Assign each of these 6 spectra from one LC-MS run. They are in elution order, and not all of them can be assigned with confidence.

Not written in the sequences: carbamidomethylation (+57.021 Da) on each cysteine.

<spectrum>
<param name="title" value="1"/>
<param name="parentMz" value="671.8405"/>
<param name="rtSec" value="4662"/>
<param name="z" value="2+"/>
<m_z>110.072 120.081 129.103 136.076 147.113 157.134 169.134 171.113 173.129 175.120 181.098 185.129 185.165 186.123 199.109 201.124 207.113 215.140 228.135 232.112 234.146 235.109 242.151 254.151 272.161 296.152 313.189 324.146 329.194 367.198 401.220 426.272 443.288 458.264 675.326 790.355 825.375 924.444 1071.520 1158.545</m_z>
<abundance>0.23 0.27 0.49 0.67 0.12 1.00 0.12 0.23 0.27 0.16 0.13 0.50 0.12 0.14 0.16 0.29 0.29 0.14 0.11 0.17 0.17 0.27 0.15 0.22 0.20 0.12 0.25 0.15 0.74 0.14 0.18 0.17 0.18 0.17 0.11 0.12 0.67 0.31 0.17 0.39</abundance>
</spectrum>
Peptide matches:
  AISFVGSDQAGKY - very likely
Molecular formula: C60H91N15O20; Precursor mass error: +7.4 ppm; Termini: one end was not made by the enzyme
Explained peaks: {"157.134": "a2", "825.375": "y8", "136.076": "immonium Y", "185.129": "b2", "1158.545": "y11", "924.444": "y9", "201.124": "internal IS", "207.113": "internal SF-CO", "173.129": "internal IS-CO", "235.109": "internal SF", "120.081": "immonium F", "254.151": "b3-H2O", "272.161": "b3", "401.220": "b4-H2O", "1071.520": "y10", "367.198": "y3", "186.123": "internal GK"}

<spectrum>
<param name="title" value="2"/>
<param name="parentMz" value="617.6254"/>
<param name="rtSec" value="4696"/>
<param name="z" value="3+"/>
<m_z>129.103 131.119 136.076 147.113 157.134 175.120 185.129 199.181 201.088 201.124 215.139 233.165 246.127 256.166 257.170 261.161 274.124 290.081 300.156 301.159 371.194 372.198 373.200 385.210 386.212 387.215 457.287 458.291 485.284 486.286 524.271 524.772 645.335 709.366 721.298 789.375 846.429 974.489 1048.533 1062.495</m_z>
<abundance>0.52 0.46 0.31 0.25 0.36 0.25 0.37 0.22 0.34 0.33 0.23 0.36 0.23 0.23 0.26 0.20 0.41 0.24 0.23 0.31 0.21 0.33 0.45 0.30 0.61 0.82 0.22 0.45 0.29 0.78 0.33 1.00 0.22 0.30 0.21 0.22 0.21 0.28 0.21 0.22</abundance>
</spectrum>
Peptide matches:
  LCECLLDTHSNGIYR - likely
Explained peaks: {"274.124": "b2", "136.076": "immonium Y", "709.366": "y6", "175.120": "y1", "246.127": "a2", "789.375": "b6", "1062.495": "y9", "846.429": "y7"}

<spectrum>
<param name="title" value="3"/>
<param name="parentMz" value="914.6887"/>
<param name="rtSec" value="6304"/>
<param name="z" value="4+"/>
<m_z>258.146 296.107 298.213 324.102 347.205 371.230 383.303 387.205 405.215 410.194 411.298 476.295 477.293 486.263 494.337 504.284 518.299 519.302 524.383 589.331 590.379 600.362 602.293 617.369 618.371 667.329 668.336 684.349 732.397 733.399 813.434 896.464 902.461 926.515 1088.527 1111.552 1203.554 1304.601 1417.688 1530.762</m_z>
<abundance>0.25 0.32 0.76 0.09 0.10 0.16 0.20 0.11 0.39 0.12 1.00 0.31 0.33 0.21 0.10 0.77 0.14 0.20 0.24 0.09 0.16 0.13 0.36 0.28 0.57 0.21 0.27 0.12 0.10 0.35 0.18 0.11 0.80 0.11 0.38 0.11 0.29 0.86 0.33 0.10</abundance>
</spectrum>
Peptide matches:
  CYGEDVNVHDPPLLYDITADPSEKNPIPSGDAR picked at isotope +1 - toss-up
Explained peaks: {"602.293": "y6", "296.107": "a2", "684.349": "y13²⁺", "324.102": "b2"}

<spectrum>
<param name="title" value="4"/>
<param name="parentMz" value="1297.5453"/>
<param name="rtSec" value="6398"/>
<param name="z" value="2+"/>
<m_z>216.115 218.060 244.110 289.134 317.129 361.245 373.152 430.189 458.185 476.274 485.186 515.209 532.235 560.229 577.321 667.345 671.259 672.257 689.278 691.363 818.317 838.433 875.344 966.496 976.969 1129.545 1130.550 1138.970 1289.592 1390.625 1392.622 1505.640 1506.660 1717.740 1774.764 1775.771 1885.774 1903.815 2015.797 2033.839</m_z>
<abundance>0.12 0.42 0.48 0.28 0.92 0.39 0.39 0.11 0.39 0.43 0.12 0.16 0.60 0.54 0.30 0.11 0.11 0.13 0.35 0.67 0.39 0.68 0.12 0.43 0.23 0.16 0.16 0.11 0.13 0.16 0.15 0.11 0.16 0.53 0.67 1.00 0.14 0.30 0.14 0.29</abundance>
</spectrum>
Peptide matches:
  CGVGWEEGPDDTCYQFNTDTLK picked at isotope +2 - near certain
Molecular formula: C110H158N28O41S2
Explained peaks: {"1775.771": "y15 isotope", "317.129": "b3", "838.433": "y7", "691.363": "y6", "1774.764": "y15", "532.235": "a5", "560.229": "b5", "1717.740": "y14", "244.110": "internal GW", "966.496": "y8", "476.274": "y4", "218.060": "b2", "361.245": "y3", "373.152": "internal GWE", "818.317": "b7", "689.278": "b6", "1903.815": "y16", "577.321": "y5", "289.134": "a3", "1390.625": "y11", "1130.550": "y9 isotope", "1129.545": "y9", "1289.592": "y10", "672.257": "b6-H2O isotope", "875.344": "b8", "216.115": "internal GW-CO", "671.259": "b6-H2O"}

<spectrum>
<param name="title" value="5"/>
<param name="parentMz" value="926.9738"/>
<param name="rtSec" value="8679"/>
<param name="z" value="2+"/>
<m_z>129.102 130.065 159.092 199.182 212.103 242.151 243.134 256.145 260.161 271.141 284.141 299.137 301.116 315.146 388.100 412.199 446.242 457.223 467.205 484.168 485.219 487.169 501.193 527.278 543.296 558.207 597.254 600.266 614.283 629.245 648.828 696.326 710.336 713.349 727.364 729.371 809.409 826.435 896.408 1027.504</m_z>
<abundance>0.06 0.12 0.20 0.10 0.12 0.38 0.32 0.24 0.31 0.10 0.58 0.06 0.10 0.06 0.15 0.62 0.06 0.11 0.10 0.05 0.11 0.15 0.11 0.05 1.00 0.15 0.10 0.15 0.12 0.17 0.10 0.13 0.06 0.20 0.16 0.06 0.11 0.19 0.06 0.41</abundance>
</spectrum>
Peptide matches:
  IINGEEAVPNSWPWQL - very likely
Molecular formula: C86H125N21O25; Precursor mass error: +9.4 ppm; Termini: one end was not made by the enzyme
Explained peaks: {"543.296": "y4", "412.199": "internal PWQ", "284.141": "internal WP", "1027.504": "y8", "242.151": "y2-H2O", "243.134": "y2-NH3", "260.161": "y2", "256.145": "internal WP-CO", "159.092": "immonium W", "826.435": "b8", "727.364": "b7", "212.103": "internal PN", "809.409": "b8-NH3", "485.219": "internal PNSW", "199.182": "a2", "301.116": "internal NGE", "446.242": "y3", "315.146": "internal WQ", "710.336": "b7-NH3", "299.137": "internal PNS", "729.371": "y5", "527.278": "b5"}

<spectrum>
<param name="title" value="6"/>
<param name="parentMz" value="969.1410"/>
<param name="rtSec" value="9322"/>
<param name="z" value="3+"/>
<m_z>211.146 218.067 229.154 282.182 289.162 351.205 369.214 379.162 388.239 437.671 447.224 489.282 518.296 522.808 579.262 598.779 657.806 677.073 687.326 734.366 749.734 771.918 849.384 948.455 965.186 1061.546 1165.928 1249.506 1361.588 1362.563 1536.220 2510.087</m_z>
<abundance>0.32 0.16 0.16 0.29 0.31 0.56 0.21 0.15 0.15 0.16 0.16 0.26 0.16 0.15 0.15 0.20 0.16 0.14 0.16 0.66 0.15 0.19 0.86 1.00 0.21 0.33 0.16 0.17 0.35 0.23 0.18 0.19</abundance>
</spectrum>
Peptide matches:
  ELLDAMN[+0.9840]EDCGIPLASLLVDGGMTVNR picked at isotope +1 - likely
  ELLDAMNEDCGIPLASLLVDGGMTVNR picked at isotope +2 - long shot
Either deamidation, or the instrument picked a heavier isotope.
Explained peaks (top candidate): {"948.455": "y9", "849.384": "y8", "734.366": "y7", "1061.546": "y10", "211.146": "internal IP", "289.162": "y2", "282.182": "internal PLA", "489.282": "y4", "1362.563": "b12", "369.214": "internal PLAS", "771.918": "y15²⁺"}

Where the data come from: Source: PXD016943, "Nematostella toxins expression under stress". The sample under study is from Nematostella vectensis. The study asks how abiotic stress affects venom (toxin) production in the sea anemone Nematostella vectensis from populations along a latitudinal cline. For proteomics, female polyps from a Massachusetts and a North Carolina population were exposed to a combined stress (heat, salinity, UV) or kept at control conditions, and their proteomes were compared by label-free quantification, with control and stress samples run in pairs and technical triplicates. The proteins underwent trypsin digestion. Spectra from Q Exactive, fragmentation method HCD.